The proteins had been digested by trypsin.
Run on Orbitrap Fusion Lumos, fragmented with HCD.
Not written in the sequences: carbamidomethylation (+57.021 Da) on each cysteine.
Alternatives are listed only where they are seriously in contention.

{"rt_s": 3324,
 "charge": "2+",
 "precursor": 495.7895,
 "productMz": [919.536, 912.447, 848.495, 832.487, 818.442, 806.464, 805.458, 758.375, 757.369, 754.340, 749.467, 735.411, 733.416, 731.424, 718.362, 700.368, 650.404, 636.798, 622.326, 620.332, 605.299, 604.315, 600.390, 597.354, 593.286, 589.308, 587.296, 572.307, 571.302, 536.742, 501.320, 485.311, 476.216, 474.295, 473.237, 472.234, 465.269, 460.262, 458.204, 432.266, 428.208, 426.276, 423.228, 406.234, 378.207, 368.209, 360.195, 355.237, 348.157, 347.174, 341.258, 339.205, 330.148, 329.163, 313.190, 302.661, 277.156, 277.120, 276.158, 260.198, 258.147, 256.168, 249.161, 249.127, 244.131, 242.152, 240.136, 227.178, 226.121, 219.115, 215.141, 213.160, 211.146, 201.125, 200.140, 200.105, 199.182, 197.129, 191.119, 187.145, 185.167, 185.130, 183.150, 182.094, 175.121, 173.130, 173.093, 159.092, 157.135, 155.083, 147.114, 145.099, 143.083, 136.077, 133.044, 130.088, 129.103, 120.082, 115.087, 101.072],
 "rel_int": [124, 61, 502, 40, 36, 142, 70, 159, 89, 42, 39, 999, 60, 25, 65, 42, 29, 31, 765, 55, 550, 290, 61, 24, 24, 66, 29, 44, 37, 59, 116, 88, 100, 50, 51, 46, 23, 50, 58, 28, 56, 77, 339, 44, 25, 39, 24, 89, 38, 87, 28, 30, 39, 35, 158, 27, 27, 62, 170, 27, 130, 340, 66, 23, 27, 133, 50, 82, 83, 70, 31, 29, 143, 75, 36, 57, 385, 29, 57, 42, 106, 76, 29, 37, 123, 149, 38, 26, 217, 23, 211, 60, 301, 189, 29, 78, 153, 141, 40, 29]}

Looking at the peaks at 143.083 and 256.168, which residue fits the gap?
The residue matching the gap of 113.085 is leucine or isoleucine (L/I), residue mass 113.084.

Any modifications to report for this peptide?
No.

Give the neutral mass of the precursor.
The m/z less the proton mass (1.00728), all multiplied by 2, is 989.564 Da.

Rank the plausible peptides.
AALIQAFEK
Match probability: 99%

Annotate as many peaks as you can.
735.411: y6; 622.326: y5; 605.299: y5-NH3; 848.495: y7; 199.182: internal LI-CO; 256.168: b3; 423.228: y3; 143.083: b2; 604.315: y5-H2O; 157.135: internal AL-CO; 147.114: y1; 276.158: y2; 313.190: internal IQA; 129.103: y1-H2O; 120.082: imm. F; 242.152: internal IQ; 258.147: y2-H2O; 919.536: y8; 476.216: internal QAFE; 355.237: internal LIQ; 347.174: internal QAF; 227.178: internal LI; 130.088: y1-NH3; 426.276: internal ALIQ; 185.130: internal AL; 219.115: internal AF; 277.120: internal FE; 200.105: internal QA; 191.119: internal AF-CO; 460.262: internal IQAF; 115.087: a2; 368.209: y6^2; 330.148: internal AFE-H2O; 348.157: internal AFE; 101.072: imm. Q; 302.661: y5-H2O^2; 249.127: internal FE-CO

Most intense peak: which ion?
You are looking at y6 at m/z 735.411, which corresponds to the last 6 residues (IQAFEK), charge 1+.

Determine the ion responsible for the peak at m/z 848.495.
m/z 848.495: y7, the last 7 residues (LIQAFEK), charge 1+.